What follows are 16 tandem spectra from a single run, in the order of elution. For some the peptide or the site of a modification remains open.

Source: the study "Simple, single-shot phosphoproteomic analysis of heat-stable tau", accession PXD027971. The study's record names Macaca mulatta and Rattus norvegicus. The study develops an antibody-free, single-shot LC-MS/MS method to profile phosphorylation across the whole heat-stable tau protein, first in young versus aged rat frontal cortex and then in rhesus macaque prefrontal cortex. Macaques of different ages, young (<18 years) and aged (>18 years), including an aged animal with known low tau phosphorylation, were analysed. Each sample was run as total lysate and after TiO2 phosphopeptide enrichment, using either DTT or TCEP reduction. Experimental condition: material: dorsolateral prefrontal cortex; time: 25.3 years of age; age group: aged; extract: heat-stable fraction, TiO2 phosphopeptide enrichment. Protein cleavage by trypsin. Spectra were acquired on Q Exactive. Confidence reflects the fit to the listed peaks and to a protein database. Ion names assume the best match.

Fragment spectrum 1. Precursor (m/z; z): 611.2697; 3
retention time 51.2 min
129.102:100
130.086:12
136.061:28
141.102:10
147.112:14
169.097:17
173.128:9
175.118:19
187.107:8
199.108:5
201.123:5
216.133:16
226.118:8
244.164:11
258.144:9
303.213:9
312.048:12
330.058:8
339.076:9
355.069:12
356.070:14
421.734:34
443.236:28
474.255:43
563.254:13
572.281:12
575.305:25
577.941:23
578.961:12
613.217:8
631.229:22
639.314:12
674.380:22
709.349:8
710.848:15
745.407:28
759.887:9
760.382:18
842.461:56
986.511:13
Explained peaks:
y_1-H2O+: 129.102
y_8+: 842.461
y_4+: 474.255
y_8++: 421.734
y_7+: 745.407
y_5+: 575.305
y_1+: 147.112
y_10+: 986.511
y_1-NH3+: 130.086
y_2-H2O+: 258.144
Leading candidate: SSSS(+79.97)SSSGVGSPAVTPTEK [15%]; SS(+79.97)SSSSSGVGSPAVTPTEK [15%]; SSSSS(+79.97)SSGVGSPAVTPTEK [15%]; SSSSSS(+79.97)SGVGSPAVTPTEK [10%]

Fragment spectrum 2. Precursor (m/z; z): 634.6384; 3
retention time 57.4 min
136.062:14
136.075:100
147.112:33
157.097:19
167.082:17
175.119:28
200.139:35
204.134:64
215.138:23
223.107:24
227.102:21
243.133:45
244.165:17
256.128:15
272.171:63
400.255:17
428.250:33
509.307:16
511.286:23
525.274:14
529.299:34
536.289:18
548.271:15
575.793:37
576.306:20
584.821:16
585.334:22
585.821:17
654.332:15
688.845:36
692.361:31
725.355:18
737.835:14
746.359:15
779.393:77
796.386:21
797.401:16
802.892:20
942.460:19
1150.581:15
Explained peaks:
y_2+: 272.171
y_11-H3PO4++: 575.793
y_13-H3PO4++: 688.845
b_2+: 200.139
b_4+: 428.250
y_1+: 175.119
y_8-H3PO4+: 796.386
y_15-H3PO4++: 802.892
y_7-H3PO4+: 725.355
a_4+: 400.255
y_6-H3PO4+: 654.332
y_11-H3PO4+: 1150.581
y_14-H3PO4++: 746.359
y_5-H3PO4+: 525.274
y_13++: 737.835
Leading candidate: AKLDPEPEKAAESPS(+79.97)PR [85%]; AKLDPEPEKAAES(+79.97)PSPR [15%]
Explained intensity: 35% | Residues the ladder does not order: A1-K2, L3-D4, P5-S15

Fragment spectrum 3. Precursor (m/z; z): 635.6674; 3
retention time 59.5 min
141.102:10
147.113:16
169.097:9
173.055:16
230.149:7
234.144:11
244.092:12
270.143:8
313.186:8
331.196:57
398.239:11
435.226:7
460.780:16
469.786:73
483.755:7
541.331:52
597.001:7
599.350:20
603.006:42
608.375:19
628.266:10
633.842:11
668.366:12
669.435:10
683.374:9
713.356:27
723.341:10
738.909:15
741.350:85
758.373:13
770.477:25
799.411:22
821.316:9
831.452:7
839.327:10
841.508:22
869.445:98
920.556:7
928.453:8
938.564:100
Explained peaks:
y_9+: 938.564
b_8-H3PO4+: 869.445
b_7-H3PO4+: 741.350
y_9++: 469.786
y_3+: 331.196
y_5+: 541.331
precursor-H3PO4+++: 603.006
y_7+: 770.477
y_8+: 841.508
internal PATKPL: 608.375
y_9-H2O++: 460.780
y_1+: 147.113
b_14-H3PO4++: 738.909
b_12-H3PO4++: 633.842
internal KPAT: 398.239
y_2+: 234.144
b_6-H3PO4+: 628.266
b_7+: 839.327
internal PA-CO: 141.102
internal PA: 169.097
b_7-H2O+: 821.316
y_3-H2O+: 313.186
internal PAT: 270.143
b_9-H3PO4++: 483.755
internal TK: 230.149
b_8-H3PO4++: 435.226
y_9-H2O+: 920.556
Leading candidate: ADS(+79.97)RESLKPATKPLPSK [65%]; ADSRES(+79.97)LKPATKPLPSK [30%]

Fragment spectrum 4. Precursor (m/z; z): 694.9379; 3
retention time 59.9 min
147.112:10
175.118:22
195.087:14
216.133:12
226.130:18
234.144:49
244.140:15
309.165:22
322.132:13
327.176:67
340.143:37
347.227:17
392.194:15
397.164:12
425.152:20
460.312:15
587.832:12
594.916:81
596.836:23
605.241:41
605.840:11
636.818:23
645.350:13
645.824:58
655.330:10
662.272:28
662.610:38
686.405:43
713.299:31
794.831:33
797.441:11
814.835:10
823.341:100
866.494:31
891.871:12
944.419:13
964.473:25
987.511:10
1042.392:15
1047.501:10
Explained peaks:
y_14-H3PO4++: 823.341
precursor-H3PO4+++ isotope: 662.610
b_3+: 340.143
y_13-H3PO4++: 794.831
y_12-H3PO4++: 713.299
precursor-H3PO4+++: 662.272
y_1+: 175.118
y_6++: 392.194
b_3-H2O+: 322.132
b_4+: 397.164
y_15-H3PO4++: 891.871
Leading candidate: MAHGYGEES(+79.97)EEERGHER [90%]
Explained intensity: 33% | Residues the ladder does not order: M1-H3, Y5-E11, E12-E16

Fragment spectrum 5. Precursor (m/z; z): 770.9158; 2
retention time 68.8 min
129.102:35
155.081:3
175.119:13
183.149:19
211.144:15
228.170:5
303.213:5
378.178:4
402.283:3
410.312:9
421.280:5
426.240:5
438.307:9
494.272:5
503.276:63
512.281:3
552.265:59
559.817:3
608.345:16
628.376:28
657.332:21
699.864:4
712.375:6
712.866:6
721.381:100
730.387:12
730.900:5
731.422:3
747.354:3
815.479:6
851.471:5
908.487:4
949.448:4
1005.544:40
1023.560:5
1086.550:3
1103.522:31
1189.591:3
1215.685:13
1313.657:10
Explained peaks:
y_10-H3PO4++: 503.276
y_10++: 552.265
y_10-H3PO4+: 1005.544
y_10+: 1103.522
y_5+: 628.376
y_12++: 657.332
y_12-H3PO4++: 608.345
b_2-NH3+: 211.144
y_1+: 175.119
y_12-H3PO4+: 1215.685
y_12+: 1313.657
a_4+: 410.312
b_4+: 438.307
b_9-H3PO4+: 815.479
b_4-NH3+: 421.280
b_2+: 228.170
y_8-H3PO4++: 426.240
y_2+: 303.213
y_8-H3PO4+: 851.471
y_8+: 949.448
y_9-H3PO4+: 908.487
y_3+: 402.283
y_11-H3PO4++: 559.817
internal PG: 155.081
Leading candidate: KVPLPGPGS(+79.97)PEVKR [99%]
Explained intensity: 63% | Residues the ladder does not order: K1-V2, P3-L4, P5-G6, P7-S9, P10-E11

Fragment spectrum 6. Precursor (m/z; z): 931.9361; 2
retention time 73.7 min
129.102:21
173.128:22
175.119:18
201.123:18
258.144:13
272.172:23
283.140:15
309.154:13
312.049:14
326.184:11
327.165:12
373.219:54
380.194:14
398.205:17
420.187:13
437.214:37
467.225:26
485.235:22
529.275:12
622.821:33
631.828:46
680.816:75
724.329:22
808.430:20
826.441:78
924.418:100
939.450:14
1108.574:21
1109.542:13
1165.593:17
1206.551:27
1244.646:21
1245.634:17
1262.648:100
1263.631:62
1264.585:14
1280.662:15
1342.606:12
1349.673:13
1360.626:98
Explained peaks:
y_8+: 924.418
y_13-H3PO4+: 1262.648
y_13+: 1360.626
y_8-H3PO4+: 826.441
y_13++: 680.816
y_3+: 373.219
y_13-H3PO4++: 631.828
internal PGPGQ: 437.214
y_11+: 1206.551
internal PGQPS: 467.225
y_14++: 724.329
a_2+: 173.128
b_6-H2O+: 485.235
y_11-H3PO4+: 1108.574
b_2+: 201.123
y_1+: 175.119
b_5-H2O+: 398.205
y_12-H3PO4+: 1165.593
internal PGQ: 283.140
b_11+: 939.450
internal PGQP: 380.194
internal PGPG: 309.154
y_14-H3PO4+: 1349.673
b_3+: 258.144
y_13-H2O+: 1342.606
b_4-H2O+: 327.165
y_5-H3PO4+: 529.275
Leading candidate: SLGSASPGPGQPSLSS(+79.97)PTR [85%]; SLGSASPGPGQPSLS(+79.97)SPTR [10%]
Explained intensity: 77% | Residues the ladder does not order: S1-L2, S4-A5, P7-G8, P9-Q11, P12-S16, P17-T18

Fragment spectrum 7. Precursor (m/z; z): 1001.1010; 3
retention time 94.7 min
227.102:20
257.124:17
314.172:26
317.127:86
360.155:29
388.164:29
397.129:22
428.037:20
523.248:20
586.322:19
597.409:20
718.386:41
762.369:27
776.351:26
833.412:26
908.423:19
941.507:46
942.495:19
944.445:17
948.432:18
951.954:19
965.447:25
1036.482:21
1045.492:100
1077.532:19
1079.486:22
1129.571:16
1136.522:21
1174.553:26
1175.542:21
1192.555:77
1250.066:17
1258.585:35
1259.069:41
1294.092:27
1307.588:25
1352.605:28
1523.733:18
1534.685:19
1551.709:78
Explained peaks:
y_9+: 1045.492
b_3+: 317.127
y_13+: 1551.709
y_10+: 1192.555
y_6+: 718.386
y_23-H3PO4++: 1258.585
b_4+: 388.164
internal PFD: 360.155
b_14-H3PO4+: 1352.605
y_24-H3PO4++: 1294.092
y_13++: 776.351
y_7+: 833.412
y_10-H2O+: 1174.553
y_11+: 1307.588
y_19-H3PO4++: 1079.486
y_10-NH3+: 1175.542
y_9++: 523.248
y_13-NH3+: 1534.685
y_5-H2O+: 586.322
y_8+: 948.432
y_16++: 944.445
internal GQA: 257.124
Leading candidate: MGQAGSTIS(+79.97)NSHAQPFDFPDDNQNSKK [55%]; MGQAGSTISNS(+79.97)HAQPFDFPDDNQNSKK [30%]; MGQAGS(+79.97)TISNSHAQPFDFPDDNQNSKK [5%]

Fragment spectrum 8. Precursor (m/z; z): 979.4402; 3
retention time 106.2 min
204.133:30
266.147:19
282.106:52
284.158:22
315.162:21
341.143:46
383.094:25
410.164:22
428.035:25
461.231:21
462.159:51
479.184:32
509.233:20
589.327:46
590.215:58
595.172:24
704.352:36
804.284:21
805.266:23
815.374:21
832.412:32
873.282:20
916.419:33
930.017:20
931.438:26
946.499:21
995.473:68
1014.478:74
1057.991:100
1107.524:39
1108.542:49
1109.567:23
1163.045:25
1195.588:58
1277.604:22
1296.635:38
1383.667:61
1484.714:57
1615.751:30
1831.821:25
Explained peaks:
y_19++: 1057.991
y_18++: 1014.478
y_8+: 995.473
y_12+: 1383.667
y_10+: 1195.588
y_13+: 1484.714
y_5+: 589.327
internal PDQ: 341.143
y_20++: 1107.524
y_11+: 1296.635
y_6+: 704.352
y_16++: 916.419
y_7+: 832.412
y_14+: 1615.751
y_2+: 204.133
b_3+: 383.094
y_21-NH3++: 1163.045
y_16+: 1831.821
b_5+: 595.172
b_7-NH3+: 805.266
internal VSP: 284.158
y_23++: 1277.604
y_4+: 461.231
y_3-H2O+: 315.162
b_7-H2O+: 804.284
internal VSP-H2O: 266.147
Leading candidate: QSS(+79.97)PDQVSPVSEMTSTSLYQDKQEGK [75%]; QS(+79.97)SPDQVSPVSEMTSTSLYQDKQEGK [15%]

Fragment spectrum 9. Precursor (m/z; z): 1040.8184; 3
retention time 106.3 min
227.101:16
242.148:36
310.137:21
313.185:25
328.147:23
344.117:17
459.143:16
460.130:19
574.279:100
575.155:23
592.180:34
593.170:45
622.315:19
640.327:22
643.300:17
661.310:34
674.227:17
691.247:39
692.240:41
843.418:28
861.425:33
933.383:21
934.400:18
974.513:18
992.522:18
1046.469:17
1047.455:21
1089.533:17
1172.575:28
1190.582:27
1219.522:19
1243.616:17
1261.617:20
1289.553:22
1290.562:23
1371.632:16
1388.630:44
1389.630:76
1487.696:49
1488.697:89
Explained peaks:
y_6+: 574.279
b_3+: 242.148
y_7+: 661.310
y_9+: 861.425
y_12-H2O+: 1172.575
y_9-H2O+: 843.418
y_12+: 1190.582
b_4+: 313.185
internal PET: 328.147
b_7+: 640.327
internal PET-H2O: 310.137
y_13+: 1261.617
b_7-H2O+: 622.315
y_10+: 974.513
y_13-H2O+: 1243.616
y_7-H2O+: 643.300
y_11+: 1089.533
internal PE: 227.101
Leading candidate: AGLAPETPET(+79.97)PAGASETAQATDLSLSPGGESK [55%]; AGLAPETPETPAGAS(+79.97)ETAQATDLSLSPGGESK [20%]; AGLAPETPETPAGASET(+79.97)AQATDLSLSPGGESK [10%]

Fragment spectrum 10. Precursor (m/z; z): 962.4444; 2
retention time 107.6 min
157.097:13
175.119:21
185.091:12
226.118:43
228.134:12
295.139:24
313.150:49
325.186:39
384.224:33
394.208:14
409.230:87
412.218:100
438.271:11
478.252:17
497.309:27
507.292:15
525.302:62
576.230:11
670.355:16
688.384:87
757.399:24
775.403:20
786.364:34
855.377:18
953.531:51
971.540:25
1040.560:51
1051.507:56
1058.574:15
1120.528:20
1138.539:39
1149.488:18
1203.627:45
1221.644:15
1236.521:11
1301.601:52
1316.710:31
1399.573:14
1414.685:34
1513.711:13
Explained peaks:
b_4+: 412.218
y_3+: 409.230
y_6-H3PO4+: 688.384
b_5+: 525.302
y_9-H3PO4+: 1051.507
y_11-H3PO4+: 1301.601
b_10-H3PO4+: 1040.560
b_3+: 313.150
internal PQ: 226.118
internal PQV: 325.186
y_12-H3PO4+: 1414.685
y_6+: 786.364
a_4+: 384.224
a_5+: 497.309
b_3-H2O+: 295.139
b_7-H2O+: 757.399
y_1+: 175.119
b_7+: 775.403
y_9+: 1149.488
y_7-H3PO4+: 855.377
y_4-H3PO4+: 478.252
b_6-H2O+: 670.355
b_5-H2O+: 507.292
y_11+: 1399.573
b_4-H2O+: 394.208
a_2+: 157.097
internal QV: 228.134
b_2+: 185.091
internal PQVL: 438.271
y_10+: 1236.521
y_4+: 576.230
Leading candidate: SPQVLYSPVS(+79.97)PLS(+79.97)PHR [99%]
Explained intensity: 80% | Residues the ladder does not order: S1-P2, P8-S10, P11-L12, P14-H15

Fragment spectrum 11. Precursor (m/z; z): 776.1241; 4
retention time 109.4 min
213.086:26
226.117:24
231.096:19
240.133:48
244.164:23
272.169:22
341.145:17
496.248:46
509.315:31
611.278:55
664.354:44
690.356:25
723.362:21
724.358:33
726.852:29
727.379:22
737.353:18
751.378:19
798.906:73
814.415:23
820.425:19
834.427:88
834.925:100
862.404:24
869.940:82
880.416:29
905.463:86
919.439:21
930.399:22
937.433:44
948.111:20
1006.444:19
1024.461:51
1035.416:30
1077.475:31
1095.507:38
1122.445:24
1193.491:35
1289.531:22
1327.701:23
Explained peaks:
b_16++ isotope: 834.925
b_16++: 834.427
b_18++: 905.463
b_17++: 869.940
b_15++: 798.906
y_5+: 611.278
y_10-H3PO4+: 1024.461
y_4+: 496.248
y_9-H3PO4+: 937.433
b_12++: 664.354
y_11-H3PO4+: 1095.507
y_11+: 1193.491
y_6+: 724.358
b_5+: 509.315
y_9+: 1035.416
y_8-H3PO4+: 880.416
internal PD: 213.086
internal PQHVVE: 690.356
y_10+: 1122.445
internal PQ: 226.117
b_12+: 1327.701
internal PDGA: 341.145
Leading candidate: VRGPVPQHVVEEPDGAAAVASGSS(+79.97)LDSFSR [45%]; VRGPVPQHVVEEPDGAAAVASGS(+79.97)SLDSFSR [40%]

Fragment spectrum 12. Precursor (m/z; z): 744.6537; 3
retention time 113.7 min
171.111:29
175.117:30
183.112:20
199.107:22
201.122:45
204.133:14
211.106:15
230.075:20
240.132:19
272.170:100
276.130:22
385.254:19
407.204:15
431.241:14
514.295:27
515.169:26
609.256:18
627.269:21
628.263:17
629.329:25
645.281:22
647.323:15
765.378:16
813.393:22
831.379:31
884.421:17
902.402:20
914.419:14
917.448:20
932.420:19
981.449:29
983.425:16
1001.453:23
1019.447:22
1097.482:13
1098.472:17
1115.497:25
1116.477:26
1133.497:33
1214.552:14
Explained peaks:
y_2+: 272.170
y_7+: 831.379
y_1+: 175.117
y_4+: 514.295
b_10-NH3+: 1116.477
b_5-NH3+: 515.169
y_5+: 629.329
b_10-H2O+: 1115.497
b_9-H2O+: 1001.453
internal FQ: 276.130
b_6+: 645.281
b_6-H2O+: 627.269
internal ND: 230.075
b_8-H2O+: 902.402
y_8+: 932.420
y_3+: 385.254
y_11-H3PO4+: 1214.552
y_8-H2O+: 914.419
Leading candidate: QSSNDLFQVNS(+79.97)TSDDEIPR [55%]; QSSNDLFQVNST(+79.97)SDDEIPR [25%]; QS(+79.97)SNDLFQVNSTSDDEIPR [5%]; QSS(+79.97)NDLFQVNSTSDDEIPR [5%]

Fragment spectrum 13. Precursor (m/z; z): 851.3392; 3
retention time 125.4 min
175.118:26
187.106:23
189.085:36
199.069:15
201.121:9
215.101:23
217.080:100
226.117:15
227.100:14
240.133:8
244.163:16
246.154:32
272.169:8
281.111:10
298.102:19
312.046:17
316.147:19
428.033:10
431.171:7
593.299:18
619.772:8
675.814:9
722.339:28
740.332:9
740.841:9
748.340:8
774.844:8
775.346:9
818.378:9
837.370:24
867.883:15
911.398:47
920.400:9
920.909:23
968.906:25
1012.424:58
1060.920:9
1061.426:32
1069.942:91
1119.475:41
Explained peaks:
b_2+: 217.080
y_18-H3PO4++: 1069.942
y_17-H3PO4++: 1012.424
y_15-H3PO4++: 911.398
y_19-H3PO4++: 1119.475
a_2+: 189.085
y_2+: 246.154
y_17++: 1061.426
y_6+: 722.339
y_1+: 175.118
y_16-H3PO4++: 968.906
y_7+: 837.370
internal DV-CO: 187.106
internal DV: 215.101
b_3+: 316.147
y_5+: 593.299
y_14-H3PO4++: 867.883
b_2-H2O+: 199.069
y_13-H3PO4++ isotope: 775.346
y_11++: 675.814
y_12++ isotope: 740.841
y_12++: 740.332
y_13-H3PO4++: 774.844
b_4+: 431.171
Leading candidate: TDVDSDSWS(+79.97)EIREDDEAFEAR [99%]
Explained intensity: 79% | Residues the ladder does not order: T1-D2, S5-S9, I11-D14, A17-E19

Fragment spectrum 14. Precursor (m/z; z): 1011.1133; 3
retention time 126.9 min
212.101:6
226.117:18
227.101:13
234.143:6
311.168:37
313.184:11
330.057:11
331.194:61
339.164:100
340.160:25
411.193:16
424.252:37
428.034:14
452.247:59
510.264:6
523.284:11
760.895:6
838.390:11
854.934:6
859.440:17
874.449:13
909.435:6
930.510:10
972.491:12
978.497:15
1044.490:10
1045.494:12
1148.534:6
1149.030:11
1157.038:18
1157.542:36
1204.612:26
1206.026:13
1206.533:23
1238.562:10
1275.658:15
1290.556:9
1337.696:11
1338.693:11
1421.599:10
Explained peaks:
b_3+: 339.164
y_3+: 331.194
b_4+: 452.247
a_3+: 311.168
a_4+: 424.252
internal PQN: 340.160
y_21-H3PO4++ isotope: 1206.533
internal PQ: 226.117
internal APQN: 411.193
y_21-H3PO4++: 1206.026
y_3-H2O+: 313.184
b_5+: 523.284
y_8+: 930.510
internal PQNAV: 510.264
y_2+: 234.143
Leading candidate: (-17.03)-QNLLAPQNAVS(+79.97)S(+79.97)EETNDFKQETLPSK [15%]; (-17.03)-QNLLAPQNAVS(+79.97)SEET(+79.97)NDFKQETLPSK [10%]; (-17.03)-QNLLAPQNAVSS(+79.97)EET(+79.97)NDFKQETLPSK [10%]; (-17.03)-QNLLAPQNAVS(+79.97)SEETNDFKQET(+79.97)LPSK [10%]

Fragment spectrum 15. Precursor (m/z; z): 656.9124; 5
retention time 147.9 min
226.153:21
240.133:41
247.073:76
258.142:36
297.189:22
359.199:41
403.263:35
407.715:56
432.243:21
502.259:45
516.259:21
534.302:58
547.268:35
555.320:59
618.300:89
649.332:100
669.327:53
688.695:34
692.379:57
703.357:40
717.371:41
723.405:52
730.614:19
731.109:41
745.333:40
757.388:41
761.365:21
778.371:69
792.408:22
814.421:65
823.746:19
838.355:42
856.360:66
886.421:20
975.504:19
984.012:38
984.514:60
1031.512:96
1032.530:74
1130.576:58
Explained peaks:
y_5+: 649.332
y_9-H3PO4+: 1031.512
b_2+: 247.073
y_6+: 778.371
y_18-H3PO4++ isotope: 984.514
y_10-H3PO4+: 1130.576
y_4+: 534.302
y_18-H3PO4++: 984.012
y_2-NH3+: 258.142
y_3+: 403.263
internal KAP: 297.189
y_9-H3PO4++: 516.259
Leading candidate: DMQGTEEEKAPPALFGHTLVAS(+79.97)LEDMKQK [90%]
Explained intensity: 36% | Residues the ladder does not order: D1-M2, Q3-L23, K27-K29

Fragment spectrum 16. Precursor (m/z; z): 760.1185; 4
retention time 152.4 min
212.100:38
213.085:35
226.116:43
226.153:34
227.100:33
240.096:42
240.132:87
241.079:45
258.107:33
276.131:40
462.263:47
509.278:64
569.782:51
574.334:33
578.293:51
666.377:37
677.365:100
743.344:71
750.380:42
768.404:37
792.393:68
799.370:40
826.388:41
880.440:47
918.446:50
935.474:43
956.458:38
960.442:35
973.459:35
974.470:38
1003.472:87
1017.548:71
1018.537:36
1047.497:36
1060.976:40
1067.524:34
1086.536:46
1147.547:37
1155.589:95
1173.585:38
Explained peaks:
y_6+: 677.365
y_17++: 1003.472
y_13++: 743.344
y_9+: 1017.548
y_7+: 792.393
y_9++: 509.278
b_16-H2O++: 918.446
y_18++: 1060.976
y_14-NH3++: 799.370
y_24+++: 956.458
y_11-H3PO4+: 1173.585
b_10+: 1147.547
Leading candidate: VAEQTFIKDDYLETISS(+79.97)PKDFGLGQR [70%]; VAEQTFIKDDYLETIS(+79.97)SPKDFGLGQR [15%]